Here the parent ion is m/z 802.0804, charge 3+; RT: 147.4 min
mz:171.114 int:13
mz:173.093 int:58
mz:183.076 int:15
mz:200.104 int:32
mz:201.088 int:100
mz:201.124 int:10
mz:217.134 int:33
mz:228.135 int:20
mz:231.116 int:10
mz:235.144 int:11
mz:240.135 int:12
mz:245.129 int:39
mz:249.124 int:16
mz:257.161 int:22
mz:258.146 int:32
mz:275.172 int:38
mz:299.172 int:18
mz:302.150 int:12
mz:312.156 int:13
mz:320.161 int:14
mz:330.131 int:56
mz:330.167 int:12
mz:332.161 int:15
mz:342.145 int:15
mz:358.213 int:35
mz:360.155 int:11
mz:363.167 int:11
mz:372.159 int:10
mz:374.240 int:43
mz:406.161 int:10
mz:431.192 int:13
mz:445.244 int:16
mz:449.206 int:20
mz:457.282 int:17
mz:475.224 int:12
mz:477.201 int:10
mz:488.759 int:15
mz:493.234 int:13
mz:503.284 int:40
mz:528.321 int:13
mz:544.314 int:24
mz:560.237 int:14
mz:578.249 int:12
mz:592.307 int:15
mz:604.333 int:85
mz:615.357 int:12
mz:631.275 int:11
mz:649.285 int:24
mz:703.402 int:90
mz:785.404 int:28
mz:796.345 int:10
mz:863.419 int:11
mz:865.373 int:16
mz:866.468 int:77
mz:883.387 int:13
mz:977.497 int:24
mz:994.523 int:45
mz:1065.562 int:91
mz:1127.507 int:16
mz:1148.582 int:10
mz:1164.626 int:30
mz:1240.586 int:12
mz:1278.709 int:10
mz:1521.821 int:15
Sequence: AEEFTAFSPFLVAQYVTEVQK
Probability correct: 0.99
Modifications: none; Molecular formula: C113H166N24O34; Theoretical neutral mass: 2403.1998 Da; Precursor error: +8.1 ppm; Bonds covered: 17 of 20; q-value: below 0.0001; Protein: URB2 ribosome biogenesis 2 homolog (S. cerevisiae) (Urb2, E9Q7L1); Order taken from the database: A1-E2, P9-F10, Q20-K21
Labelled peaks: 201.088 [b(2)] | 1065.562 [y(9)] | 703.402 [y(6)] | 604.333 [y(5)] | 866.468 [y(7)] | 173.093 [a(2)] | 330.131 [b(3)] | 994.523 [y(8)] | 374.240 [y(3)] | 503.284 [y(4)] | 245.129 [internal PF] | 275.172 [y(2)] | 358.213 [internal PFL] | 217.134 [internal PF-CO] | 258.146 [y(2)-NH3] | 200.104 [internal AQ] | 1164.626 [y(10)] | 649.285 [b(6)] | 977.497 [y(8)-NH3] | 257.161 [y(2)-H2O] | 449.206 [a(4)] | 228.135 [internal VQ] | 299.172 [internal VAQ] | 457.282 [internal PFLV] | 249.124 [internal FT] | 1127.507 [b(10)] | 865.373 [b(8)-H2O] | 445.244 [internal SPFL] | 332.161 [internal FSP] | 488.759 [y(8)-H2O 2+] | 1521.821 [y(13)] | 183.076 [b(2)-H2O] | 320.161 [internal FTA] | 560.237 [b(5)-H2O] | 528.321 [internal PFLVA] | 493.234 [internal YVTE] | 171.114 [internal VA] | 312.156 [internal VTE-H2O] | 883.387 [b(8)] | 302.150 [internal FTA-H2O] | 1240.586 [b(11)] | 330.167 [internal VTE] | 578.249 [b(5)] | 363.167 [internal AQY] | 631.275 [b(6)-H2O] | 231.116 [internal FT-H2O] | 477.201 [b(4)] | 201.124 [internal VT] | 406.161 [internal EEF] | 796.345 [b(7)]

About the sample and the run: Sample species: Mus musculus. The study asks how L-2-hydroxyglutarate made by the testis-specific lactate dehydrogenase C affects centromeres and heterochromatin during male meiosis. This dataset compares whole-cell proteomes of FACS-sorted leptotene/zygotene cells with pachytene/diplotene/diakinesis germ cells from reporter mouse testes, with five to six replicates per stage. Digestion protease: trypsin. Mass spectrometer Q Exactive Plus, fragmentation HCD.